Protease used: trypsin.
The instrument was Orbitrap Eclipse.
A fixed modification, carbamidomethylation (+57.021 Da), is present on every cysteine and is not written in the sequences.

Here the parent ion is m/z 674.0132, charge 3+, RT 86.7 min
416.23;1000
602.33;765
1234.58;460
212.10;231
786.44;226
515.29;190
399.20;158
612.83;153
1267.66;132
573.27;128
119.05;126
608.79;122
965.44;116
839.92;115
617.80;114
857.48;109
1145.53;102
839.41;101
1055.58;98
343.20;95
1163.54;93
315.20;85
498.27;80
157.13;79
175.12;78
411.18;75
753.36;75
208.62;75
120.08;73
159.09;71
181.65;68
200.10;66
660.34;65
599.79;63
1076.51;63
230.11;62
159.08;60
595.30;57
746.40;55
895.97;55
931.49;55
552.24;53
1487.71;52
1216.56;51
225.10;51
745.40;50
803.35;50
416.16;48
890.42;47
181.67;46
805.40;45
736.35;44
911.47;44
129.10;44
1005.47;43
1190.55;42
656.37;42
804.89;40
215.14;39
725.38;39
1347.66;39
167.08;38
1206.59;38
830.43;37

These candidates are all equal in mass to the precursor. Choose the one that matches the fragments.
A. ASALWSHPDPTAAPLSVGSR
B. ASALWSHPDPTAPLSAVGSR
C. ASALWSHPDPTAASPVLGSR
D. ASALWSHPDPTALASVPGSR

Answer: D
The number of matched b and y ions is 17 for A, 17 for B, 17 for C and 21 for D.

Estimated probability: 99%
Ion assignments: 159.08 b_2, 159.09 W immonium, 175.12 y_1, 200.10 y_4-NH3 2+, 208.62 y_4 2+, 212.10 b_3-H2O, 225.10 int. SH, 230.11 b_3, 315.20 a_4, 343.20 b_4, 399.20 y_4-NH3, 411.18 int. WSH, 416.23 y_4, 498.27 y_5-NH3, 515.29 y_5, 573.27 b_11-H2O 2+, 602.33 y_6, 608.79 b_12-H2O 2+, 617.80 b_12 2+, 753.36 b_7, 786.44 y_8, 830.43 y_16-H2O 2+, 839.41 y_16 2+, 857.48 y_9, 895.97 y_17 2+, 931.49 y_18 2+, 965.44 b_9, 1055.58 y_11, 1145.53 b_11-H2O, 1163.54 b_11, 1206.59 a_12, 1216.56 b_12-H2O, 1234.58 b_12, 1267.66 y_13, 1347.66 b_13, 1487.71 b_15-H2O